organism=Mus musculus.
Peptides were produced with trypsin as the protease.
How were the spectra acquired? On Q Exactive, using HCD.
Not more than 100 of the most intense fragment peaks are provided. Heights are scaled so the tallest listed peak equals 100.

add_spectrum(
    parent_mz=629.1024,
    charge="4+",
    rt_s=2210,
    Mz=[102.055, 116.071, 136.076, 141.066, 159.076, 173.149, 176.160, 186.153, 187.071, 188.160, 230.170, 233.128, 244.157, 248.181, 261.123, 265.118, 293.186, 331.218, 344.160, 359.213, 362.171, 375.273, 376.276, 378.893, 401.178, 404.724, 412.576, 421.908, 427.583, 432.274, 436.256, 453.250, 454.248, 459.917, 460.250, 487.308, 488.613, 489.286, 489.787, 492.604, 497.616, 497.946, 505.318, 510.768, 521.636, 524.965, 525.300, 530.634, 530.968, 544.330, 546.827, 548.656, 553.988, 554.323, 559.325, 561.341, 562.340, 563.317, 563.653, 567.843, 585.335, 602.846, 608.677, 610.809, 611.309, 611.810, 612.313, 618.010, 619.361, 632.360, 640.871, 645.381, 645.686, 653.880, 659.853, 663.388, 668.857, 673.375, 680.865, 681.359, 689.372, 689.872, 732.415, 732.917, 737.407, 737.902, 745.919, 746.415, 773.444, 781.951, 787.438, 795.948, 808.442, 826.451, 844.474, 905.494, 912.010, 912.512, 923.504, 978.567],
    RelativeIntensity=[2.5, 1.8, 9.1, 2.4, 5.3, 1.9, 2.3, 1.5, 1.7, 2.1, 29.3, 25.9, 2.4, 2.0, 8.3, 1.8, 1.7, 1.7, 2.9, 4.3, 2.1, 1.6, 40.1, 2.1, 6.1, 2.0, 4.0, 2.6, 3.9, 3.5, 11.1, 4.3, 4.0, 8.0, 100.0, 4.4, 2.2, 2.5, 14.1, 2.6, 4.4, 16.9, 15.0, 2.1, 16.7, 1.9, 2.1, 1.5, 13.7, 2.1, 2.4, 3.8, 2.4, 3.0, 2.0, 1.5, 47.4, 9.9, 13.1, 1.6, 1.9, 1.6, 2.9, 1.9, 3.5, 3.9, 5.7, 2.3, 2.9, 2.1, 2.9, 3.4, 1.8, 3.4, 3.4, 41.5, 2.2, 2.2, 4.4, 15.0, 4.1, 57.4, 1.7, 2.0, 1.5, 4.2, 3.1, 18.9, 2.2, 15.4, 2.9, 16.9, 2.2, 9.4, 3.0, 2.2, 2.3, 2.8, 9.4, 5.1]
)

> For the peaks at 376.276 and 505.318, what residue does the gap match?
Measured gap 129.042 versus residue mass 129.043: a match to glutamate (E).

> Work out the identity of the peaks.
376.276 is y1 +K[+229.1629]; 505.318 is y2 +E; 562.340 is y3 +G; 663.388 is y4 +T; 826.451 is y5 +Y; 923.504 is y6 +P; 359.213 is b1 +[+229.1629]-E; 432.274 is b3(2+) +FK[+229.1629]; 978.567 is b4 +D; 489.787 is b4(2+); 567.843 is b5(2+) +R; 378.893 is b5(3+); 632.360 is b6(2+) +E; 421.908 is b6(3+); 689.872 is b7(2+) +D; 460.250 is b7(3+); 746.415 is b8(2+) +L; 497.946 is b8(3+); 795.948 is b9(2+) +V; 530.968 is b9(3+); 844.474 is b10(2+) +P; 563.317 is b10(3+); 487.308 is y2-H2O; 244.157 is y2-H2O(2+); 544.330 is y3-H2O; 645.381 is y4-H2O; 808.442 is y5-H2O; 404.724 is y5-H2O(2+); 905.494 is y6-H2O; 453.250 is y6-H2O(2+); 559.325 is b5-NH3(2+); 680.865 is b7-H2O(2+); 681.359 is b7-NH3(2+); 737.407 is b8-H2O(2+); 737.902 is b8-NH3(2+); 787.438 is b9-NH3(2+); 331.218 is a1; 141.066 is int TG-H2O; 159.076 is int TG; 187.071 is int GE; 233.128 is int PY-CO; 261.123 is int PY; 265.118 is int YT; 344.160 is int PYT-H2O; 362.171 is int PYT; 401.178 is int DRE; 102.055 is immonium E; 136.076 is immonium Y; 230.170 is cleaved tag; 563.653 is b10(3+) M+1

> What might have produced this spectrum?
[+229.1629]-EFK[+229.1629]DREDLVPYTGEK[+229.1629] [near certain, 99%]

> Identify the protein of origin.
Tropomodulin-1 (Tmod1, P49813), residues 77 to 91.

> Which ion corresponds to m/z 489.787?
m/z 489.787 is identified as b4(2+), representing the first 4 residues (EFKD), charge 2+.